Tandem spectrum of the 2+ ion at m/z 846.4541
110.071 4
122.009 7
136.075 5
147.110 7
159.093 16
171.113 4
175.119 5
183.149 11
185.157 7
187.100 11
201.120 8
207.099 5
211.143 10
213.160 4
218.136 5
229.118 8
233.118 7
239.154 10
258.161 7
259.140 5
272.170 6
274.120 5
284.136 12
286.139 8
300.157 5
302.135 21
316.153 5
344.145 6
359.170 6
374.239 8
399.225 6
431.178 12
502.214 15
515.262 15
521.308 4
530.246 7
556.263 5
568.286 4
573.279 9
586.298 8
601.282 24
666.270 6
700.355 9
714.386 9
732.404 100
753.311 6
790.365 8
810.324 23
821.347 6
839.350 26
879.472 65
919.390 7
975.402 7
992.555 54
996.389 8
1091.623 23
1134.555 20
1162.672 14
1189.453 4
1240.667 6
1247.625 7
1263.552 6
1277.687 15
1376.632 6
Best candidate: VSDLDAVIFPGGFGVAK (prob. 99%)
Modifications: none; Intensity explained: 53%; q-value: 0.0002; Observed mass: 1690.894 Da
Matched peaks:
732.404 y8
879.472 y9
992.555 y10
601.282 b6
1091.623 y11
302.135 b3
1277.687 y13
515.262 internal-PGGFGV
431.178 internal-SDLD
700.355 b7
286.139 internal-DAV
374.239 y4
229.118 internal-DL
530.246 b5
399.225 internal-LDAV
359.170 internal-FPGG
344.145 internal-DLD
300.157 internal-LDA
316.153 internal-SDL
521.308 y5
213.160 internal-VI
171.113 internal-AV

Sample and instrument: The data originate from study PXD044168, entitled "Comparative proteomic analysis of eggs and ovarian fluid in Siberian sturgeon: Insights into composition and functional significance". The sample was taken from Acipenser baerii. enzyme=trypsin. The instrument used was Orbitrap Exploris 480.